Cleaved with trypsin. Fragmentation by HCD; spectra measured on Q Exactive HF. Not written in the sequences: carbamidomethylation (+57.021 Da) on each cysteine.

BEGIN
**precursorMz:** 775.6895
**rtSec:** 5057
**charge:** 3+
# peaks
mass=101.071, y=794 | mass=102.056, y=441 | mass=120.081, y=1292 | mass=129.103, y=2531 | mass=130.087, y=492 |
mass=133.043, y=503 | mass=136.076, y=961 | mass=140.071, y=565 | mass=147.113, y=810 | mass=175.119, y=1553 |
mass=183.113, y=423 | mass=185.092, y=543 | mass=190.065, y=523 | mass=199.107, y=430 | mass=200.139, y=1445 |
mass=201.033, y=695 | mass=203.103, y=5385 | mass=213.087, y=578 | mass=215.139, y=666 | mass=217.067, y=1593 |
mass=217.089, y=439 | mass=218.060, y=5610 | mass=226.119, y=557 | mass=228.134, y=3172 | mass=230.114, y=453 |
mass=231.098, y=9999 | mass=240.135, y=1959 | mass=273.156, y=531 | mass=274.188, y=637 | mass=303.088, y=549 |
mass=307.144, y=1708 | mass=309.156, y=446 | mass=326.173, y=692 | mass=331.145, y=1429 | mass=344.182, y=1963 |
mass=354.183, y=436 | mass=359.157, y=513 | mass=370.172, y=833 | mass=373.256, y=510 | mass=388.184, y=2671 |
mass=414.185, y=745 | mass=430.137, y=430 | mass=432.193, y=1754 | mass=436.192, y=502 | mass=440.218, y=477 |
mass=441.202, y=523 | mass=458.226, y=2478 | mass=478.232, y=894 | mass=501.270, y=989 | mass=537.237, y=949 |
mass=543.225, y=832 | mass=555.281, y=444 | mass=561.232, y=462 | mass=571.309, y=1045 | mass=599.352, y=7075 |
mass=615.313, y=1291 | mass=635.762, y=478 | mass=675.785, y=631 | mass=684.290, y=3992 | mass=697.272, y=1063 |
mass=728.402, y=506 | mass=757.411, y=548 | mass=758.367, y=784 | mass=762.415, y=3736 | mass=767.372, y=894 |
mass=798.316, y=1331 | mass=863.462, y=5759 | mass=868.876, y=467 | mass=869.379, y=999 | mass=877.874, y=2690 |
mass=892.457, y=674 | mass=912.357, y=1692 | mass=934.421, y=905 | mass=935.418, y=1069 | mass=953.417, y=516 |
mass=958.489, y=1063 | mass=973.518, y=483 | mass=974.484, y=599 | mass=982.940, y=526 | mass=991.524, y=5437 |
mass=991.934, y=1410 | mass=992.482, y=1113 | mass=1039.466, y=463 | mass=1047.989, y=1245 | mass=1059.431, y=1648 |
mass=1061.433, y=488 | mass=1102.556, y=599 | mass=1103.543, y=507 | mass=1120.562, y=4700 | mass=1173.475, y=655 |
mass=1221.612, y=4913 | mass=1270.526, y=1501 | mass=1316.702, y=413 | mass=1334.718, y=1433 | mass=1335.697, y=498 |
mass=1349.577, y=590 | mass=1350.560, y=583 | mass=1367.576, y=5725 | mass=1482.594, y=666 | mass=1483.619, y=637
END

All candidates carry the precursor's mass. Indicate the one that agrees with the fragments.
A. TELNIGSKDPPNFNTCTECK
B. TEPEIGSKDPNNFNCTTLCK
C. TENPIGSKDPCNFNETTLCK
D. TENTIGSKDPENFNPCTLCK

It is A, TELNIGSKDPPNFNTCTECK.

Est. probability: 99%
Peak annotations: 147.113 y1 | 307.144 y2 | 436.192 y3 | 537.237 y4 | 697.272 y5 | 798.316 y6 | 912.357 y7 | 1059.431 y8 | 1173.475 y9 | 1270.526 y10 | 635.762 y10++ | 1367.576 y11 | 684.290 y11++ | 1482.594 y12 | 877.874 y15++ | 934.421 y16++ | 1047.989 y18++ | 231.098 b2 | 344.182 b3 | 458.226 b4 | 571.309 b5 | 958.489 b9 | 129.103 y1-H2O | 130.087 y1-NH3 | 1349.577 y11-H2O | 1350.560 y11-NH3 | 675.785 y11-NH3++ | 868.876 y15-H2O++ | 869.379 y15-NH3++ | 982.940 y17-NH3++ | 1039.466 y18-NH3++ | 213.087 b2-H2O | 326.173 b3-H2O | 440.218 b4-H2O | 441.202 b4-NH3 | 203.103 a2 | 273.156 int. GSK | 309.156 int. PPN | 388.184 int. GSKD | 102.056 imm. E | 120.081 imm. F | 133.043 imm. C(cam)
Apparently also in the isolation window: GCLTEQTYPEVVR (2+), giving 175.119 y1 | 218.060 b2 | 274.188 y2 | 331.145 b3 | 373.256 y3 | 432.193 b4 | 561.232 b5 | 599.352 y5 | 762.415 y6 | 863.462 y7 | 991.524 y8 | 1120.562 y9 | 1221.612 y10